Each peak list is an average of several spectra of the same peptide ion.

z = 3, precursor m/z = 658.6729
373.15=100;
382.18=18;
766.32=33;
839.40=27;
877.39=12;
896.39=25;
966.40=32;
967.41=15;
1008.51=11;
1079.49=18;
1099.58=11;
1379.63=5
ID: LTMLHWLLAETYEPEK
Match confidence: 90%
Other contenders: -
Share of listed intensity explained: 72%; Cleavages seen: 4 of 15; Residues whose order the peaks leave open: L1-L7, A9-E10, T11-E13, P14-K16
Peak annotations: 373.15 (y3), 766.32 (y6), 877.39 (b7-H2O or y7-H2O), 966.40 (y8), 967.41 (y8 M+1), 1008.51 (b8), 1079.49 (y9)

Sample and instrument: Sample origin: Zea mays. The technique used to fragment the peptides was HCD. Expect fragment mass errors of up to 0.5 m/z.